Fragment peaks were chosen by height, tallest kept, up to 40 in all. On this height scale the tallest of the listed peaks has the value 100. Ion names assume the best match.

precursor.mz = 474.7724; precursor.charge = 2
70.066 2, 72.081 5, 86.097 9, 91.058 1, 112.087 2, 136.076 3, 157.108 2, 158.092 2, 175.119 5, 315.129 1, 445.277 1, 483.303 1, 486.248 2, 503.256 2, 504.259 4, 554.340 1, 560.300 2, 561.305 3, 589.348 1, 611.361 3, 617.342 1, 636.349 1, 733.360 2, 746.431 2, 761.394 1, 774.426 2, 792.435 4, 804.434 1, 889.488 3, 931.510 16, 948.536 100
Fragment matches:
mz,ion
175.119,y1 +R
636.349,y6
792.435,y8 +GV
483.303,b5
554.340,b6 +A
611.361,b7 +G
774.426,b8 +Y
157.108,y1-18
158.092,y1-17
746.431,a8
948.536,parent
72.081,imm V
86.097,imm L/I
112.087,imm R-17
136.076,imm Y
Proposed peptides:
1. RGVGIAGYR (0.99)
PTMs: none
Theoretical neutral mass: 947.5301 Da
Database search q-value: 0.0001
Protein's organism: Nitrososphaera viennensis
Measured neutral mass: 947.530 Da

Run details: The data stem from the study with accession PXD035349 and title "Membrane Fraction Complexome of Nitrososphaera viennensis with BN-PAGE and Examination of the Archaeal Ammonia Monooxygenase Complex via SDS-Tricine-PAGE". Sample: Nitrososphaera viennensis EN76. Sample details: strain: EN76; material: membrane fraction; medium: freshwater medium with ammonium chloride and pyruvate; setting: continuous bioreactor culture; extract: n-dodecyl-beta-D-maltoside solubilised membrane proteins, gel bands. Proteins were proteolysed with trypsin. Acquired on Q Exactive HF. Processing: isotope clusters collapsed and converted to charge 1; other peaks left as measured.